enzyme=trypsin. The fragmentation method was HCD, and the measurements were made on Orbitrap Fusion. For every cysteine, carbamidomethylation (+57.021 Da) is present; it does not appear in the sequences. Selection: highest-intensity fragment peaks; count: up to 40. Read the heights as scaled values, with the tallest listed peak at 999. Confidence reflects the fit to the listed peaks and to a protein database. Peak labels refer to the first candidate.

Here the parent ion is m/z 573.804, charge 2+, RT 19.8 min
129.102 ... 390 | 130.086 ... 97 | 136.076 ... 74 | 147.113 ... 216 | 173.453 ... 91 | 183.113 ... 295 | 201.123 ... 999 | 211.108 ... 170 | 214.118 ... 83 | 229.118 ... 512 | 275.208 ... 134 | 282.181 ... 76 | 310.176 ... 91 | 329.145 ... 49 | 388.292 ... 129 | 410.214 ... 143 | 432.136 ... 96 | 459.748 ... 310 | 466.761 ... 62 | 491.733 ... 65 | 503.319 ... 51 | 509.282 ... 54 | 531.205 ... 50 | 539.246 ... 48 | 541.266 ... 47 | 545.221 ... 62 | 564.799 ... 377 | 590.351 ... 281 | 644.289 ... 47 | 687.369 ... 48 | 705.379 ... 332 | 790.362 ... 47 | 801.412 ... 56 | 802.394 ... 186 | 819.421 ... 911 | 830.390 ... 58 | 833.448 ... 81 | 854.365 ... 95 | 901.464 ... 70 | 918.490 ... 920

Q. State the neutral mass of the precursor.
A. First m/z − 1.00728, then × 2: 1145.593 Da.

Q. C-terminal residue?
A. K, that is, lysine.

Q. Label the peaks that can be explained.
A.
147.113 y1
275.208 y2
388.292 y3
503.319 y4
590.351 y5
705.379 y6
819.421 y7
410.214 y7²⁺
918.490 y8
459.748 y8²⁺
509.282 y9²⁺
229.118 b2
644.289 b6
129.102 y1-H2O
130.086 y1-NH3
687.369 y6-H2O
801.412 y7-H2O
802.394 y7-NH3
901.464 y8-NH3
211.108 b2-H2O
310.176 b3-H2O
539.246 b5-H2O
201.123 a2
564.799 precursor-H2O²⁺
214.118 int. VN
329.145 int. VND
432.136 int. NDSD

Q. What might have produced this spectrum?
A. {"EVVNDSDLKK": "99%"}

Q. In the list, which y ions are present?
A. y1, y2, y3, y4, y5, y6, y7, y8 and y9.

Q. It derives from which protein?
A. Chaperone protein DnaK (dnaK, A0AA86AMD5, Sulfurospirillum multivorans), residues 316 to 325.

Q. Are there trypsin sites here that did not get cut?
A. 1: after K9.